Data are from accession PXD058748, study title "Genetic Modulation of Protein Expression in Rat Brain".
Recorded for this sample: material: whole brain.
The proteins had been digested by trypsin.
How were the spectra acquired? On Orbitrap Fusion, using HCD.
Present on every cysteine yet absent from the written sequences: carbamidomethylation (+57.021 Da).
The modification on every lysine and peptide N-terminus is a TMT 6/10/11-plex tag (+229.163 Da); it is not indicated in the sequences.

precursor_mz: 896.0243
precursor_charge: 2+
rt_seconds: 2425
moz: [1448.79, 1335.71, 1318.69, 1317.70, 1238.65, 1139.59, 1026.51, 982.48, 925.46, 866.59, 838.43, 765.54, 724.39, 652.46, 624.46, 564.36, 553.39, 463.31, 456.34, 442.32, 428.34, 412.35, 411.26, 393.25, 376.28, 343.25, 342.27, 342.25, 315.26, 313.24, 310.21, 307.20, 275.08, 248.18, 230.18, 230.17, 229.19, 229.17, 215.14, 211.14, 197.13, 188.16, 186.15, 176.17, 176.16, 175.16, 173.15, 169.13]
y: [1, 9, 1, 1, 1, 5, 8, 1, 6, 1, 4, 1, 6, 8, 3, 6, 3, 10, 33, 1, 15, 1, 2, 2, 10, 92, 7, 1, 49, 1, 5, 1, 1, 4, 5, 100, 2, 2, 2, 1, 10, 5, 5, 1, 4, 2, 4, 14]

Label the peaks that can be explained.
230.17: intact tag, 343.25: b1, 315.26: a1, 456.34: b2, 428.34: a2, 169.13: internal PV-CO, 463.31: y2, 376.28: y1, 197.13: internal PV, 1335.71: y10, 652.46: b4, 1026.51: y7, 925.46: y6, 564.36: y3, 724.39: y4, 1139.59: y8, 310.21: internal IPV, 838.43: y5, 553.39: b3, 624.46: a4, 411.26: internal PVIT, 215.14: internal IT, 765.54: b5, 1317.70: y10-H2O, 211.14: internal IP, 1238.65: y9, 275.08: internal NC, 866.59: b6, 1318.69: y10-NH3, 1448.79: y11

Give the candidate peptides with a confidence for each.
- LIPVITSNCTSK: 0.99

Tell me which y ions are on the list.
y1, y2, y3, y4, y5, y6, y7, y8, y9, y10 and y11.

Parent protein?
Cytoplasmic linker associated protein 1 (Clasp1, F1LNQ9), residues 445 to 456.

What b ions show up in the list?
b1, b2, b3, b4, b5 and b6.

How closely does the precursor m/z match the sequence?
With a calculated m/z of 896.0262, the error comes to -2.1 ppm.